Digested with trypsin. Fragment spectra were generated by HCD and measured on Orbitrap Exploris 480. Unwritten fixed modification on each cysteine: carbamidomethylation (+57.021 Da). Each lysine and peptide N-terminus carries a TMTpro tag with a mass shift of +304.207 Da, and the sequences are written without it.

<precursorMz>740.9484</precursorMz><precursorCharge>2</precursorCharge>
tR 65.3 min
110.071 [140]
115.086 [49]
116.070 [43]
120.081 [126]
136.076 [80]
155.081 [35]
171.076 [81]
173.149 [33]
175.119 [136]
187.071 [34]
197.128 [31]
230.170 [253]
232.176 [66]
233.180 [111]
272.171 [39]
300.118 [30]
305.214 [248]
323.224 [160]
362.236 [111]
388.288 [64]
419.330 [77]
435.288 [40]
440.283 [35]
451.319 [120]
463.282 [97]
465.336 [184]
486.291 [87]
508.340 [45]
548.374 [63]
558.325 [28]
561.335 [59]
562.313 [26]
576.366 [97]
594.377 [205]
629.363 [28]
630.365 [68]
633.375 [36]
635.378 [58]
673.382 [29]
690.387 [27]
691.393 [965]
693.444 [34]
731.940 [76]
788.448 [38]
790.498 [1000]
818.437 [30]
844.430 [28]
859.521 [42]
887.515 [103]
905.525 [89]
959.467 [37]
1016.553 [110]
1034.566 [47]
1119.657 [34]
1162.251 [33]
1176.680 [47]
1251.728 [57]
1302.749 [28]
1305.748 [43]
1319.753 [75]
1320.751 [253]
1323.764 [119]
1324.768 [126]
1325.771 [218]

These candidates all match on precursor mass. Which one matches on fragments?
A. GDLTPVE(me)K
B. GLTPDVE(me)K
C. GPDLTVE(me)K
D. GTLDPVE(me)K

Best fit: D

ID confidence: fairly high, 90%
Marked peaks:
internal PV 197.128
whole tag 305.214
b1 362.236
a2 435.288
y1 451.319
b2 463.282
a3 548.374
b3 576.366
y2 594.377
b4-18 673.382
b4 691.393
y3 693.444
parent-18^2 731.940
b5 788.448
y4 790.498
a6 859.521
b6 887.515
y5 905.525
y7 1119.657